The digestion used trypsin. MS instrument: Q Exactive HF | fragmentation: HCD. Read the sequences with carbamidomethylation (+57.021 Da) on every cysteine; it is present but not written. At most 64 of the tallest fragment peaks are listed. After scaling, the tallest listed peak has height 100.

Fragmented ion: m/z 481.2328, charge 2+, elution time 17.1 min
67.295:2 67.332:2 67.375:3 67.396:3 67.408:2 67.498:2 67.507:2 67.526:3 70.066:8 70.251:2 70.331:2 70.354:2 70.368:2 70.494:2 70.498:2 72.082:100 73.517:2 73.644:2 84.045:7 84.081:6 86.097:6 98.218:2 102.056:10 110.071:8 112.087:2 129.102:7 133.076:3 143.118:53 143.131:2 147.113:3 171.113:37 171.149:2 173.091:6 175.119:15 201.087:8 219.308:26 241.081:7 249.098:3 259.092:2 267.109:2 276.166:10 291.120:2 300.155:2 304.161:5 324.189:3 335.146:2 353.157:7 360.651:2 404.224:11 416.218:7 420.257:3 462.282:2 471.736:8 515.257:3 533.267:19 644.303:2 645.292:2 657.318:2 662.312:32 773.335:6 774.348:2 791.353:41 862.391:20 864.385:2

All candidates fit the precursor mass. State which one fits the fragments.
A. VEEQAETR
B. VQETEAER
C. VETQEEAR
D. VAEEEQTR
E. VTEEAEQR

D - VAEEEQTR. The counts of b and y ions that match are 3 for A, 3 for B, 2 for C, 9 for D and 2 for E.

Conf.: 99%
Ions assigned: 175.119 [y1 +R], 276.166 [y2 +T], 404.224 [y3 +Q], 533.267 [y4 +E], 662.312 [y5 +E], 791.353 [y6 +E], 862.391 [y7 +A], 171.113 [b2 +VA], 300.155 [b3 +E], 515.257 [y4-18], 644.303 [y5-18], 773.335 [y6-18], 143.118 [a2], 173.091 [int AE-28], 201.087 [int AE], 241.081 [int EE-18], 259.092 [int EE], 72.082 [Imm-V], 84.045 [Imm-E-18], 102.056 [Imm-E], 112.087 [Imm-R-17]